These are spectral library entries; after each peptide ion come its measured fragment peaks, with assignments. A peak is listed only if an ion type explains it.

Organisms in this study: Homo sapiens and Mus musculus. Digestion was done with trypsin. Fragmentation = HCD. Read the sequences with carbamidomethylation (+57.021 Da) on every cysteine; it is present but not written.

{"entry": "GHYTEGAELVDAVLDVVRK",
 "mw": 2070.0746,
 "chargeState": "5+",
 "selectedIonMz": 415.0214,
 "masses": [110.07, 129.07, 129.10, 130.09, 136.08, 143.12, 147.11, 159.08, 169.06, 171.11, 185.16, 187.07, 195.09, 201.09, 201.12, 213.16, 229.12, 258.11, 286.14, 303.21, 314.13, 328.19, 358.15, 365.23, 402.28, 441.19, 501.35, 507.80, 616.38, 698.29, 716.30, 729.46, 827.32, 828.52, 845.34, 899.56],
 "heights": [11, 10, 12, 8, 18, 5, 13, 9, 5, 6, 53, 16, 25, 6, 9, 19, 5, 10, 16, 6, 6, 8, 17, 31, 14, 7, 21, 15, 100, 12, 7, 68, 11, 10, 28, 5],
 "ann": ["Imm-H", "internal GA", "y1-H2O", "y1-NH3", "Imm-Y", "internal AV-CO", "y1", "internal EG-CO", "internal EG-H2O", "internal AV", "internal LV-CO", "internal EG", "b2", "internal AE", "internal LD-CO", "internal LV", "internal LD", "internal EGA", "internal VDA", "y2", "b6-H2O^2", "internal LVD", "b3", "y6^2", "y3", "b4-H2O", "y4", "y9^2", "y5", "b7-H2O", "b7", "y6", "b8-H2O", "y7", "b8", "y8"]}
Confidence: 99%

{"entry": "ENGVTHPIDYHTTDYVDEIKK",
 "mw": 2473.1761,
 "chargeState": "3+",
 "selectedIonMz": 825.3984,
 "masses": [110.07, 129.10, 130.09, 136.07, 147.11, 226.08, 239.11, 275.21, 283.10, 301.12, 336.16, 388.29, 483.22, 517.33, 610.30, 620.28, 632.28, 638.29, 673.81, 674.84, 682.81, 747.36, 756.37, 781.85, 782.35, 790.85, 819.40, 894.49, 909.95, 918.96, 945.44, 946.43, 963.45, 970.42, 970.91, 978.46, 979.44, 987.48, 1009.52, 1034.95, 1035.45, 1038.01, 1043.96, 1108.49, 1110.57, 1126.52, 1211.62],
 "heights": [70, 100, 13, 11, 28, 13, 15, 33, 13, 24, 11, 15, 10, 11, 16, 21, 10, 21, 10, 16, 15, 17, 36, 12, 15, 13, 79, 20, 21, 89, 19, 11, 46, 14, 14, 14, 24, 18, 19, 17, 24, 21, 30, 11, 41, 26, 57],
 "ann": ["Imm-H", "y1-H2O", "y1-NH3", "Imm-Y", "y1", "b2-H2O", "internal TH", "y2", "b3-H2O", "b3", "internal THP", "y3", "b5-H2O", "y4", "a6", "b6-H2O", "b11^2", "b6", "b12-H2O^2", "y11^2", "b12^2", "y12-H2O^2", "y12^2", "b14-H2O^2", "b14-H2O^2 13C", "b14^2", "prec-H2O^3", "y7", "y15-H2O^2", "y15^2", "b9-H2O", "b9-NH3", "b9", "b17-H2O^2", "b17-NH3^2", "y16-H2O^2", "b17^2", "y16^2", "y8", "b18-H2O^2", "b18-NH3^2", "y17^2", "b18^2", "b10-H2O", "y9", "b10", "y10"]}
Confidence: 99%